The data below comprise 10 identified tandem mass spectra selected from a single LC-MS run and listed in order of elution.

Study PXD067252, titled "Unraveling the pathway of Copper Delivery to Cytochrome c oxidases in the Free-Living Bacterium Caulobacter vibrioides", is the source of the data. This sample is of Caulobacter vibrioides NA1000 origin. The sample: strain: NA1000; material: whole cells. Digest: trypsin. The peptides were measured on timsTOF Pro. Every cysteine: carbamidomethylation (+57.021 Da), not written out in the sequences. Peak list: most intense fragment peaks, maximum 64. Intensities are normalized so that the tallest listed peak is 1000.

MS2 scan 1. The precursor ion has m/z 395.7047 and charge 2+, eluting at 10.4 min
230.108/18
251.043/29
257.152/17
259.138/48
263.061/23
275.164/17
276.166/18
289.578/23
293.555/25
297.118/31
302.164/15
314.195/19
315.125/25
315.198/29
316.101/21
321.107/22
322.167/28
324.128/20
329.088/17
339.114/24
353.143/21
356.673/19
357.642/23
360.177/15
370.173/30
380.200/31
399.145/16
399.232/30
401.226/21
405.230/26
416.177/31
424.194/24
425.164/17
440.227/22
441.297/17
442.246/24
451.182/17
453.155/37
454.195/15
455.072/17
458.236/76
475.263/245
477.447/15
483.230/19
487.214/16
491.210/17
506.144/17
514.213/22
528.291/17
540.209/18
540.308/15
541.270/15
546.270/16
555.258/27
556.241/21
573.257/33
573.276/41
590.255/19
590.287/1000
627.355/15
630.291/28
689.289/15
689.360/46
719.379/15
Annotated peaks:
276.166,y2 +TR
475.263,y4 +AQ
590.287,y5 +D
689.360,y6 +V
259.138,y2-NH3
458.236,y4-NH3
573.257,y5-NH3
416.177,int DAQT
Proposed peptide: TVDAQTR, probability 98%
Monoisotopic mass: 789.3981 Da | From protein: 2,3,4,5-tetrahydropyridine-2,6-dicarboxylate N-succinyltransferase (dapD, Q9ABE7)

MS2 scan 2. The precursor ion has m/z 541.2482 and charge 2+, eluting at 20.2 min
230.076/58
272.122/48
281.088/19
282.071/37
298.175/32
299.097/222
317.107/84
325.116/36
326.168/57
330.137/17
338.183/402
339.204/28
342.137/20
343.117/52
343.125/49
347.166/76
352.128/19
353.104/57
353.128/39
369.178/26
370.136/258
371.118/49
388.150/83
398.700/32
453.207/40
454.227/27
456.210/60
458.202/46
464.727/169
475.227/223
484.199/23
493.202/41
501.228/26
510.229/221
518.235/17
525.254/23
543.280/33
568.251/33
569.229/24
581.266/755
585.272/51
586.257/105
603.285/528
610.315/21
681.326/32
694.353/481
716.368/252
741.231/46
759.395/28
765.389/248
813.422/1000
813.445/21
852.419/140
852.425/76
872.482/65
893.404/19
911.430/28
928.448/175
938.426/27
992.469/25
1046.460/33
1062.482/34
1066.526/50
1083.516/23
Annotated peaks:
338.183,y2 +YR
453.207,y3 +D
510.229,y4 +G
581.266,y5 +A
694.353,y6 +I
765.389,y7 +A
852.419,y8 +S
230.076,b2 +DN
317.107,b3 +S
388.150,b4 +A
501.228,b5 +I
493.202,y4-NH3
475.227,y9-NH3²⁺
299.097,b3-H2O
370.136,b4-H2O
371.118,b4-NH3
484.199,b5-NH3
Proposed peptide: DNSAIAGDYR, probability 99%
Monoisotopic mass: 1080.4836 Da | From protein: TonB-dependent receptor (CCNA_00858, A0A0H3C6P3)

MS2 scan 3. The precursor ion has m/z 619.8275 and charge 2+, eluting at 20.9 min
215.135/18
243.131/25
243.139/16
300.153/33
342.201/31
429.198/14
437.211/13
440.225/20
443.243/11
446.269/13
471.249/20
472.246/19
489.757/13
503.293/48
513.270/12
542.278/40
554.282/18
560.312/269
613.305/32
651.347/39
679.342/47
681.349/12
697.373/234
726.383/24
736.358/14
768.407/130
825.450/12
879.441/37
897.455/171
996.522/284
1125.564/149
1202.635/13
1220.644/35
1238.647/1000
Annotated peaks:
446.269,y4
503.293,y5 +G
560.312,y6 +G
697.373,y7 +H
768.407,y8 +A
897.455,y9 +E
996.522,y10 +V
1125.564,y11 +E
243.131,b2 +IE
342.201,b3 +V
471.249,b4 +E
542.278,b5 +A
679.342,b6 +H
736.358,b7 +G
879.441,y9-H2O
440.225,y9-H2O²⁺
489.757,y10-H2O²⁺
554.282,y11-H2O²⁺
215.135,a2
651.347,a6
1238.647,prec
300.153,int VEA
429.198,int EVEA
437.211,int VEAH
Proposed peptide: IEVEAHGGGLTR, probability 99%
Monoisotopic mass: 1237.6415 Da | From protein: DNA mismatch repair protein MutL (mutL, B8H173)

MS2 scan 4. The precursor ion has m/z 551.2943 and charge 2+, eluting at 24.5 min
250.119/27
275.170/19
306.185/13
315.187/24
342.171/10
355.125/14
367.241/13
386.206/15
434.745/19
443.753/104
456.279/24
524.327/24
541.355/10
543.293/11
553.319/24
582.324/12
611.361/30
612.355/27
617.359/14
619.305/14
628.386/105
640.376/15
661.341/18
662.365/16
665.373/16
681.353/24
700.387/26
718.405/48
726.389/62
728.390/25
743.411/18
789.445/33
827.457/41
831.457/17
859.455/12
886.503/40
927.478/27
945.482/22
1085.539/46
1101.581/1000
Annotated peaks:
541.355,y4
628.386,y5 +S
743.411,y6 +D
927.478,b9
524.327,y4-NH3
611.361,y5-NH3
306.185,y5-NH3²⁺
726.389,y6-NH3
1101.581,prec
Proposed peptide: GGMIDSPLRR, probability 90%
Monoisotopic mass: 1100.5761 Da | From protein: Ribosomal large subunit pseudouridine synthase C (CCNA_01343, A0A0H3C7P0)

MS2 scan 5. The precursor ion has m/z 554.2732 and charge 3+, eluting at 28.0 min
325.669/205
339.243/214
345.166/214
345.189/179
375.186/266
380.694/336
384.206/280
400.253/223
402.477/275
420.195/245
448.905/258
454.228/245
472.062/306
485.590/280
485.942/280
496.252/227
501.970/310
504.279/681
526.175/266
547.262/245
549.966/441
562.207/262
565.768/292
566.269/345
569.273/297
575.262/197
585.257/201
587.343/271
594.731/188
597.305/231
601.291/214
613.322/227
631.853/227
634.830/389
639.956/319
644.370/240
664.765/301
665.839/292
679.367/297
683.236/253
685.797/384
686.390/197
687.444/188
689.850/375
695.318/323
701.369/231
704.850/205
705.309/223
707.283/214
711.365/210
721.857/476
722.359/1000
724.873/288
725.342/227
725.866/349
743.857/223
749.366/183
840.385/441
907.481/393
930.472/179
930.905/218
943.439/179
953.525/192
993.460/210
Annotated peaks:
504.279,y4
993.460,y9
565.768,y10²⁺ +H
721.857,y13²⁺ +AQL
743.857,b14²⁺
686.390,y6-CH4SO
566.269,y10²⁺ iso1
Proposed peptide: AFAQLHGGEM[Oxidation]VIESR, probability 90%
Monoisotopic mass: 1659.8039 Da | From protein: Histidine protein kinase DivJ (divJ, Q03228)

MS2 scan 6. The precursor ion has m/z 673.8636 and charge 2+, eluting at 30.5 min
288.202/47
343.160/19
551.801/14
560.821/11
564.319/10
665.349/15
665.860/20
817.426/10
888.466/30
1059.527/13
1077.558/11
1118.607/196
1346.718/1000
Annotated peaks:
288.202,y2 +LR
564.319,y4 +FE
1118.607,y9
343.160,b3 +LDN
1059.527,b9
817.426,y6-NH3
888.466,y7-NH3
665.349,prec-NH3²⁺
1346.718,prec
Proposed peptide: LDNVANRFELR, probability 90%
Monoisotopic mass: 1345.7102 Da | From protein: LptE superfamily protein (CCNA_03866, A0A0H3CG81)

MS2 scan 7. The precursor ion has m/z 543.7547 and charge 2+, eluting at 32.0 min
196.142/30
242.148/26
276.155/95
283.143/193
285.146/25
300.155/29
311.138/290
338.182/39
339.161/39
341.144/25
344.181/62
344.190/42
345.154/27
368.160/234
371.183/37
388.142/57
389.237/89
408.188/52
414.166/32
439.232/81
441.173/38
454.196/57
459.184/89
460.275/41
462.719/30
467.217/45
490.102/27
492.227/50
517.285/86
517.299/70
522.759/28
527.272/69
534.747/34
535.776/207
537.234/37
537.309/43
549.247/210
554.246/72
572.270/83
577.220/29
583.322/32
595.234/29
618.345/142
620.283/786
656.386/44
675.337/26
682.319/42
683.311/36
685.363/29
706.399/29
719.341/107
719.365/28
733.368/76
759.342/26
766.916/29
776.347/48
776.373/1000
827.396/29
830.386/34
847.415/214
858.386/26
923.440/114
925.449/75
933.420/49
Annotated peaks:
492.227,y4
549.247,y5 +G
620.283,y6 +A
719.341,y7 +V
776.373,y8 +G
923.440,y9 +F
311.138,b2 +YF
368.160,b3 +G
759.342,y8-NH3
283.143,a2
534.747,prec-H2O²⁺
Proposed peptide: YFGVAGMADR, probability 99%
Monoisotopic mass: 1085.4964 Da | From protein: Beta-lactamase family protein (CCNA_03743, A0A0H3CD04)

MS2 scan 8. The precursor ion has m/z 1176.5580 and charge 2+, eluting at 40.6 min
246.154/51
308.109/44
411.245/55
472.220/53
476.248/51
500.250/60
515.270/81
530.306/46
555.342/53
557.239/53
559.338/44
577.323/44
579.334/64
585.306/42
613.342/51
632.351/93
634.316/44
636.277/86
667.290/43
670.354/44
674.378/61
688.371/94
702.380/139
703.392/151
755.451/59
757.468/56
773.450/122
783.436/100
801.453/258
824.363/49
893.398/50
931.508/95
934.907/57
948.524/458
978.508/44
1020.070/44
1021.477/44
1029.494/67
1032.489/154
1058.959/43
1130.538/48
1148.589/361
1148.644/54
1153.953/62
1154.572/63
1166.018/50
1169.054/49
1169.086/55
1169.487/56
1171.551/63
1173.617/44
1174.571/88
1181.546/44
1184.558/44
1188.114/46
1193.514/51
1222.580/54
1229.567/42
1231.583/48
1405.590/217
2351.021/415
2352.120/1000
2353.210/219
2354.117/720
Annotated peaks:
246.154,y2 +AR
476.248,y4 +TE
636.277,y5 +C
1032.489,y9
934.907,y16²⁺
702.380,b7
801.453,b8 +V
948.524,b9 +F
613.342,b6-H2O
783.436,b8-H2O
2352.120,prec
Proposed peptide: TIVVAM[Oxidation]AVFPDCPDLACTEAR, probability 90%
Monoisotopic mass: 2351.0960 Da | From protein: Acylamino-acid-releasing enzyme (CCNA_02065, A0A0H3C9P9)

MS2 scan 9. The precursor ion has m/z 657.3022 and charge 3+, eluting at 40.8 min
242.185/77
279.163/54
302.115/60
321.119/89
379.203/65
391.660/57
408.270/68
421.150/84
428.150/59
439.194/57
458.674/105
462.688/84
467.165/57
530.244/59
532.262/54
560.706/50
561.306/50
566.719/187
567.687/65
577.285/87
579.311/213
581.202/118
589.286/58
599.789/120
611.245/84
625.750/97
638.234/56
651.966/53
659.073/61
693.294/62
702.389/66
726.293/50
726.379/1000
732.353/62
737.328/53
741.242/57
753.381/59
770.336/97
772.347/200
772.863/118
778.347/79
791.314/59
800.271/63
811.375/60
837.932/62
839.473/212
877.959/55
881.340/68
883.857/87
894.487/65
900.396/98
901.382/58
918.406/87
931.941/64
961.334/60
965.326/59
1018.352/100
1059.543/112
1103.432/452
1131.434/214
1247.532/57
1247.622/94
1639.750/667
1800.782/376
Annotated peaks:
579.311,y5
726.379,y6 +F
839.473,y7 +L
1059.543,y9 +GY
1639.750,y14
900.396,y15²⁺ +C
391.660,b7²⁺
1131.434,b10 +EGY
242.185,y2-H2O
561.306,y5-H2O
811.375,y14-H2O²⁺
1103.432,a10
638.234,int PHCGEG
Proposed peptide: GLCPHCGEGYLFDGFLK, probability 90%
Monoisotopic mass: 1968.8862 Da | From protein: Zinc-finger protein (CCNA_03512, A0A0H3CDH3)

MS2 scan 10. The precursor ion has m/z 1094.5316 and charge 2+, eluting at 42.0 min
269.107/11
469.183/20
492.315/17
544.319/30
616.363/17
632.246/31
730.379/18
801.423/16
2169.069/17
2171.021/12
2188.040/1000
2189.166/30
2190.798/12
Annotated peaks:
544.319,y5
730.379,y7 +DA
801.423,y8 +A
269.107,b2 +MH
469.183,b4 +AE
632.246,b5 +Y
2188.040,prec
Proposed peptide: MHAEYGQVTQEIADALNAAR, probability 90%
Monoisotopic mass: 2187.0379 Da | From protein: S-adenosylmethionine:tRNA ribosyltransferase-isomerase (queA, B8GVF3)